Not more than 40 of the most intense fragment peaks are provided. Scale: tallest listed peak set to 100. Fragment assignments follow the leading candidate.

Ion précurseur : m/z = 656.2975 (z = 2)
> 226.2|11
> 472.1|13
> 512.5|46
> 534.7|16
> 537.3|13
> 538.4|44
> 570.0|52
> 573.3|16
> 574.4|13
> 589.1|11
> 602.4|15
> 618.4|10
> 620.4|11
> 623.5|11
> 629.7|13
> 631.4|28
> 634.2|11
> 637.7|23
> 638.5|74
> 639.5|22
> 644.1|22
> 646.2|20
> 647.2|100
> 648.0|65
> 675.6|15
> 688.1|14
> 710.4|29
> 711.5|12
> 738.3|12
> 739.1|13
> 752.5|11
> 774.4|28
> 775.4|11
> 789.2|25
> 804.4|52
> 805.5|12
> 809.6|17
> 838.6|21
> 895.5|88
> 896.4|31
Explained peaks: 538.4 (y4) | 710.4 (y6 +GD) | 838.6 (y7 +Q) | 895.5 (y8 +G) | 512.5 (y9++ +K) | 570.0 (y10++ +D) | 602.4 (b5) | 774.4 (b7 +GD) | 631.4 (a6) | 647.2 (p-H2O++) | 711.5 (y6 iso1) | 775.4 (b7 iso1) | 896.4 (y8 iso1)
First choice: [Acetyl]-MDKGQGDYVEK 0.99
Modified residues: acetylation on the N-terminus
Elemental formula: C55H86N14O21S
Calculated mass: 1310.5813 Da
Bonds covered: 6 of 10
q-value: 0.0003
Observed mass: 1310.580 Da

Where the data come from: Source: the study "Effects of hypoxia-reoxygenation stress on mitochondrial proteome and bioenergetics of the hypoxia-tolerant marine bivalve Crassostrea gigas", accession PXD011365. Sample: Magallana gigas. Sample details: material: gill mitochondria; extract: phosphoprotein-enriched mitochondrial proteins. The peptides result from digestion with trypsin. Fragmented by CID. MS2 resolution: low (0.5 m/z tolerance).